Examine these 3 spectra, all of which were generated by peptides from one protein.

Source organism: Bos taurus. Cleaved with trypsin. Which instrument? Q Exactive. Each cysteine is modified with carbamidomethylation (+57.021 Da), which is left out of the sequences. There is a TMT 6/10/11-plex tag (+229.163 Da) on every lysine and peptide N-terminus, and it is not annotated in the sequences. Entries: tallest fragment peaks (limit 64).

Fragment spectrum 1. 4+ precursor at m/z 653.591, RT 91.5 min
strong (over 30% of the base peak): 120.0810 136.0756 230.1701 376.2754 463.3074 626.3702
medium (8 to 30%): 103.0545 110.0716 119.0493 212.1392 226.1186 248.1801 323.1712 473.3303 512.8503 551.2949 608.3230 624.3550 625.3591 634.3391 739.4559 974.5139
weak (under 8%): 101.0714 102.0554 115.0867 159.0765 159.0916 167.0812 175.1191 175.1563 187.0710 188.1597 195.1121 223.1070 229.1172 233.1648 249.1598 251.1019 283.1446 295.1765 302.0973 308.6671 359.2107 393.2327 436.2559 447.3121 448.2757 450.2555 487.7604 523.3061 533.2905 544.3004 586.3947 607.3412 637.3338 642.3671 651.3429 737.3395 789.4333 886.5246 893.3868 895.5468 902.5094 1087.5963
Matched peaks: 376.2754: y1 +K, 463.3074: y2 +S, 626.3702: y3 +Y, 739.4559: y4 +L, 886.5246: y5 +F, 393.2327: b1 +Y, 450.2555: b2 +G, 974.5139: b7, 1087.5963: b8 +L, 533.2905: b3-H2O, 634.3391: b4-H2O, 523.3061: a3, 159.0765: internal-GT, 187.0710: internal-DA, 195.1121: internal-PP, 223.1070: internal-SY-CO, 226.1186: internal-PQ, 229.1172: internal-LD, 251.1019: internal-SY, 302.0973: internal-DAD, 323.1712: internal-PPQ, 436.2559: internal-PPQL, 101.0714: immonium Q, 120.0810: immonium F, 136.0756: immonium Y, 230.1701: intact tag
Call: YGTTPPQLDADSSYFLYSK (firm)

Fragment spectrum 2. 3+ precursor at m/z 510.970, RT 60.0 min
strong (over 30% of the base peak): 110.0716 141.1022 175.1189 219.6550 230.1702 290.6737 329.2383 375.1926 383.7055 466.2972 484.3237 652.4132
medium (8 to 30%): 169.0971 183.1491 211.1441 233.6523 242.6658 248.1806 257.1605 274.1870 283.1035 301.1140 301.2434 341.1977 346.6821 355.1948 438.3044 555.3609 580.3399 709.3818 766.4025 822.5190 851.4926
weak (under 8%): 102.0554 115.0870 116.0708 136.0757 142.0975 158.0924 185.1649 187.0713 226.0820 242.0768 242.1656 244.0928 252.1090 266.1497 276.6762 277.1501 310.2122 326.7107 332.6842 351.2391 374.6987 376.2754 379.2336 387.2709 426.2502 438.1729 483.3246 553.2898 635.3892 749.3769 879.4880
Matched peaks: 175.1189: y1 +R, 274.1870: y2 +V, 387.2709: y3 +I, 484.3237: y4 +P, 242.6658: y4^2+, 555.3609: y5 +A, 652.4132: y6 +P, 326.7107: y6^2+, 822.5190: y8 +GL, 329.2383: b1 +V, 466.2972: b2 +H, 233.6523: b2^2+, 580.3399: b3 +N, 290.6737: b3^2+, 709.3818: b4 +E, 355.1948: b4^2+, 766.4025: b5 +G, 383.7055: b5^2+, 879.4880: b6 +L, 158.0924: y1-NH3, 257.1605: y2-NH3, 635.3892: y6-NH3, 346.6821: b4-NH3^2+, 749.3769: b5-NH3, 374.6987: b5-H2O^2+, 375.1926: b5-NH3^2+, 301.2434: a1, 438.3044: a2, 851.4926: a6, 141.1022: internal-PA-CO, 169.0971: internal-PA, 183.1491: internal-LP-CO, 187.0713: internal-EG, 211.1441: internal-LP, 226.0820: internal-NE-H2O, 244.0928: internal-NE, 252.1090: internal-HN, 266.1497: internal-PAP, 283.1035: internal-NEG-H2O, 301.1140: internal-NEG, 310.2122: internal-PIV, 379.2336: internal-LPAP, 438.1729: internal-HNEG, 102.0554: immonium E, 110.0716: immonium H, 230.1702: intact tag
Call: VHNEGLPAPIVR (firm)

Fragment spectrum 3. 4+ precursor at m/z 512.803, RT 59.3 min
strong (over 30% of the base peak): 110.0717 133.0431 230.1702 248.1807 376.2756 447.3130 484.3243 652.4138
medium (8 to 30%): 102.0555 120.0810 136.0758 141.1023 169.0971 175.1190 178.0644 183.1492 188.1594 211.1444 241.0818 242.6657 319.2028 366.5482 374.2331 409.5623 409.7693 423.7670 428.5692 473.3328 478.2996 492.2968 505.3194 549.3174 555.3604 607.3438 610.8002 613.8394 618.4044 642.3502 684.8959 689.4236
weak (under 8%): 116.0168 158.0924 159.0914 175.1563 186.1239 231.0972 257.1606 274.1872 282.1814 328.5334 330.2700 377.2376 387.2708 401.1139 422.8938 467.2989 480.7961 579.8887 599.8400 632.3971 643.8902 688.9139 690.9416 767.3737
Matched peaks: 175.1190: y1 +R, 274.1872: y2 +V, 387.2708: y3 +I, 484.3243: y4 +P, 242.6657: y4^2+, 555.3604: y5 +A, 652.4138: y6 +P, 374.2331: b2^2+ +CK, 423.7670: b3^2+ +V, 492.2968: b4^2+ +H, 328.5334: b4^3+, 549.3174: b5^2+ +N, 366.5482: b5^3+, 613.8394: b6^2+ +E, 409.5623: b6^3+, 642.3502: b7^2+ +G, 428.5692: b7^3+, 158.0924: y1-NH3, 257.1606: y2-NH3, 467.2989: y4-NH3, 282.1814: internal-LPA, 478.2996: internal-PAPIV, 102.0555: immonium E, 110.0717: immonium H, 133.0431: immonium C(cam), 230.1702: intact tag
Call: CKVHNEGLPAPIVR (firm)

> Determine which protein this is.
Ig-like domain-containing protein (A0A3Q1M3L6).

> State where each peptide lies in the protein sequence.
CKVHNEGLPAPIVR (227-240), VHNEGLPAPIVR (229-240), YGTTPPQLDADSSYFLYSK (299-317).

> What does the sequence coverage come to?
covered=33; length=425 residues; coverage=8%